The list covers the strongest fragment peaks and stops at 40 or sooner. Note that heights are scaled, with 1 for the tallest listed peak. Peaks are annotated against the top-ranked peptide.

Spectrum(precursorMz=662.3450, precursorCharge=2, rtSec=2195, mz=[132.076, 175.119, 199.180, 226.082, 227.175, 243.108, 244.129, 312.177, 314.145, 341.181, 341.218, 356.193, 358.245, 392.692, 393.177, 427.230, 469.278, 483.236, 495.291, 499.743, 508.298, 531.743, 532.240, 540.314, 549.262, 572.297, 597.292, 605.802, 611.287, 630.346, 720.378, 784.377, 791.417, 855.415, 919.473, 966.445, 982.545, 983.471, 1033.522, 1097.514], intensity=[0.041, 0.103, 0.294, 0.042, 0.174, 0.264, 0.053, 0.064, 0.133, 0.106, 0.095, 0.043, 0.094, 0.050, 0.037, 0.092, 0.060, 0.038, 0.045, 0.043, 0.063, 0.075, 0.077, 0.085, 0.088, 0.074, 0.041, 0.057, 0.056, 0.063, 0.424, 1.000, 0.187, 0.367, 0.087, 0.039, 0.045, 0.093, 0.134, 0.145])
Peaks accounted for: 175.119 [y1 +R], 312.177 [y2 +H], 572.297 [y4 +M[Oxidation]L], 784.377 [y6 +PD], 392.692 [y6^2], 855.415 [y7 +A], 983.471 [y8 +Q], 1097.514 [y9 +N], 549.262 [y9^2], 605.802 [y10^2 +L], 227.175 [b2 +LL], 341.218 [b3 +N], 469.278 [b4 +Q], 540.314 [b5 +A], 508.298 [y4-64], 720.378 [y6-64], 791.417 [y7-64], 919.473 [y8-64], 966.445 [y8-17], 483.236 [y8-18^2], 1033.522 [y9-64], 597.292 [y10-17^2], 199.180 [a2], 630.346 [precursor-64^2], 243.108 [int NQ], 314.145 [int NQA], 356.193 [int LNQ], 427.230 [int LNQA]
Suggested sequence: LLNQAPDM[Oxidation]LHR
Estimated probability: 0.99
Modifications: oxidation on M8 | Chemical formula: C56H94N18O17S | Monoisotopic mass: 1322.6765 Da | Mass error: -0.8 ppm | Share of listed intensity explained: 86%

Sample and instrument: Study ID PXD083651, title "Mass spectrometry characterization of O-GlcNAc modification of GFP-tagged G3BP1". The study's record names Homo sapiens and Rattus norvegicus. Protease: trypsin. Instrument: Orbitrap Fusion Lumos; fragmentation: HCD.